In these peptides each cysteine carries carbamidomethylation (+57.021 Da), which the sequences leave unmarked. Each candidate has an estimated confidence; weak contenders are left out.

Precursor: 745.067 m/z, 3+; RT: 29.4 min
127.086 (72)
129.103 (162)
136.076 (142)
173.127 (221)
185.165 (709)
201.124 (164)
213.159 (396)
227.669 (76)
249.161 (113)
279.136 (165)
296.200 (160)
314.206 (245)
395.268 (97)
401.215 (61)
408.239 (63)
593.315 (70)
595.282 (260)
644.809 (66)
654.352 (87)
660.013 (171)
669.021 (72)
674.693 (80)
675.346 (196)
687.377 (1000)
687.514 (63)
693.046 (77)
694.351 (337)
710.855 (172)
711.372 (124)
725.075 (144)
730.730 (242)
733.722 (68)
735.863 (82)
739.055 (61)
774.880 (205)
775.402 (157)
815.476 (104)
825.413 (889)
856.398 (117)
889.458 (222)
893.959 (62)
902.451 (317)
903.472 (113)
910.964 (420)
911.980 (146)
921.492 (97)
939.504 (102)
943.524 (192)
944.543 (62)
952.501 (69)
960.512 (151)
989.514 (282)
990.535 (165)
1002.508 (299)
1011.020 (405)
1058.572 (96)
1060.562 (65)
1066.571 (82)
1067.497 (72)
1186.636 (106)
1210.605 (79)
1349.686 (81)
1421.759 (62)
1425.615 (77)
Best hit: IVTVK[+43.0058]TQAYQDQKPGTSGLR (prob. 90%)
Elemental formula: C96H161N29O32 | From protein: Phosphoglucomutase-1 (PGM1, P36871) | Taxon: Homo sapiens | Precursor neutral mass: 2232.179 Da | Order taken from the database: P14-R20
Matched peaks: 687.377 [y(7)], 815.476 [y(8)], 408.239 [y(8)^2], 943.524 [y(9)], 1058.572 [y(10)], 1186.636 [y(11)], 1349.686 [y(12)], 675.346 [y(12)^2], 710.855 [y(13)^2], 774.880 [y(14)^2], 825.413 [y(15)^2], 910.964 [y(16)^2], 960.512 [y(17)^2], 1011.020 [y(18)^2], 1060.562 [y(19)^2], 213.159 [b(2)], 314.206 [b(3)], 902.451 [y(16)-17^2], 1002.508 [y(18)-17^2], 296.200 [b(3)-18], 395.268 [b(4)-18], 185.165 [a(2)], 739.055 [parent-18^3], 173.127 [int VT-28], 201.124 [int VT], 401.215 [int K[+43.0058]TQ], 136.076 [Y immonium]

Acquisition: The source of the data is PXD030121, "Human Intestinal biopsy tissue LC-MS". In terms of species, the sample is from Homo sapiens. Sample conditions: material: colon biopsy tissue; clinical group: severe ulcerative colitis; treatment: none (no infliximab history). Digestion enzyme: trypsin. Run on Orbitrap Exploris 480, fragmented with HCD.